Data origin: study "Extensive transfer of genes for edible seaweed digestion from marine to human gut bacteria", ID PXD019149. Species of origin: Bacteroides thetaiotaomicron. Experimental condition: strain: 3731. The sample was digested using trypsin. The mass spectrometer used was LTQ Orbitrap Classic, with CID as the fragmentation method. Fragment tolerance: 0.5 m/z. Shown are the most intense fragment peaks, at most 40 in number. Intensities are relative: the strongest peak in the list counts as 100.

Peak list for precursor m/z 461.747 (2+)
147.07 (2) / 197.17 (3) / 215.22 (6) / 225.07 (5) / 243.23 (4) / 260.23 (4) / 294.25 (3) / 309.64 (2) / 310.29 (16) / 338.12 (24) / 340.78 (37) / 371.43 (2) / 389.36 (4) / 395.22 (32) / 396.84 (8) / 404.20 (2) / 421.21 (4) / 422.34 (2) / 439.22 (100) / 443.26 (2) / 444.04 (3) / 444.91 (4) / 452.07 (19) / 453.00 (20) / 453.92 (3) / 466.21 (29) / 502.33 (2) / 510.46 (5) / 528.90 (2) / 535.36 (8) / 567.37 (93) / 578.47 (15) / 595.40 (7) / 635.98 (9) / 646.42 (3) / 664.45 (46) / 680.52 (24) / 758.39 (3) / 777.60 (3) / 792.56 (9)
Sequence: EIIGAEYK, confident, 99%
Modifications: none; Theoretical neutral mass: 921.4807 Da; Bonds covered: 6 of 7; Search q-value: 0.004; Taxon: Bacteroides thetaiotaomicron
Fragment matches: [(439.22, "y(3)"), (567.37, "y(5)"), (340.78, "y(6)^2+"), (466.21, "b(5)-H2O"), (680.52, "y(6)"), (453.00, "p-H2O^2+"), (310.29, "y(2)"), (595.40, "b(6)-H2O"), (215.22, "a(2)"), (510.46, "y(4)"), (225.07, "b(2)-H2O"), (243.23, "b(2)"), (421.21, "y(3)-H2O"), (758.39, "b(7)-H2O"), (147.07, "y(1)")]